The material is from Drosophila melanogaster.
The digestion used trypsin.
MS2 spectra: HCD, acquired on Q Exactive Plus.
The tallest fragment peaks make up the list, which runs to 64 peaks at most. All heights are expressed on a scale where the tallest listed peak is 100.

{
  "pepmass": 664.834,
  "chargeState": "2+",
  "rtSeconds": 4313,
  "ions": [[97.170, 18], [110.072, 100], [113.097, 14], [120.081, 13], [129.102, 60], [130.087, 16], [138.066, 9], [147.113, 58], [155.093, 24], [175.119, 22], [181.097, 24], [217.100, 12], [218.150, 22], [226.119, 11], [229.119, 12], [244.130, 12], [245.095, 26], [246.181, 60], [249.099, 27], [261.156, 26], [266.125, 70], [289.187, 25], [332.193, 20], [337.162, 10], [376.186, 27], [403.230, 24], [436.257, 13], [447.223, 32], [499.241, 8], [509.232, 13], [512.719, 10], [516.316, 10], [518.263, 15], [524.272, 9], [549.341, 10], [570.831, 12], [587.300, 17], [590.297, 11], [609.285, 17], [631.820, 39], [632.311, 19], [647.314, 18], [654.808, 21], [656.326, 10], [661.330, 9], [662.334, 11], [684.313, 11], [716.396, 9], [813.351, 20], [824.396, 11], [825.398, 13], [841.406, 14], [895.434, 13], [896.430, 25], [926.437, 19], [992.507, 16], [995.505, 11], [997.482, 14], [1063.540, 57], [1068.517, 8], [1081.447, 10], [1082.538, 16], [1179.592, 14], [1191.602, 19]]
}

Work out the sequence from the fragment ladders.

The 2+ precursor ion, m/z 664.834, has neutral mass 1327.653 Da.

y ions, from the C-terminus, starting at water plus a proton (19.018):
y1 147.113: +128.095 = K
y2 261.156: +114.043 = N
y3 332.193: +71.037 = A
y4 403.230: +71.037 = A
y5 516.316: +113.086 = L/I
y7 716.396: +200.080 = tentatively A + E, order unknown
y9 992.507: +276.111 = tentatively E + F, order unknown
y10 1063.540: +71.033 = A
y11 1191.602: +128.062 = Q
Going from the last y ion to the whole peptide (MH+): 137.06 = H

b ladder (N-terminus first), start = proton (1.007):
b2 266.125: +265.118 = tentatively H + Q, order unknown
b3 337.162: +71.037 = A
b(n) 684.313: +347.151 = a stretch that the mass alone does not identify
b(n) 813.351: +129.038 = E
b(n) 926.437: +113.086 = L/I
b(n) 997.482: +71.045 = A
b(n) 1068.517: +71.035 = A
Last b -> MH+ - H2O (whole peptide): 242.13 = tentatively E + L/I, or K + N, order unknown

Between the cleavages of b 684.313 and y 716.396, by the precursor mass: 71.04 = A

That gives HQA{276.111}AELAANK; these steps do not settle the rest. L = Leu or Ile.

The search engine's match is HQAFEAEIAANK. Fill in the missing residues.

The gap of 276.111 is FE, calculated 276.111.
The whole peptide comes to 1327.652 Da, against 1327.653 measured.

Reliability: very high
Ion assignments:
y1 +K 147.11
y2 +N 261.16
y3 +A 332.19
y4 +A 403.23
y5 +I 516.32
y7 +AE 716.40
y9 +FE 992.51
y10 +A 1063.54
y11 +Q 1191.60
b2 +HQ 266.13
b3 +A 337.16
b6 +FEA 684.31
b7 +E 813.35
b8 +I 926.44
b9 +A 997.48
b9^2+ 499.24
b10 +A 1068.52
y1-H2O 129.10
y1-NH3 130.09
y2-NH3 244.13
y11-H2O^2+ 587.30
b2-NH3 249.10
p-NH3^2+ 656.33
imm. H 110.07
imm. F 120.08
Probably mixed in: M(+15.99)PSVAYHYDVK (2+), giving b2 245.10, y2 246.18, y4 524.27, y5 661.33, y6 824.40, y7 895.43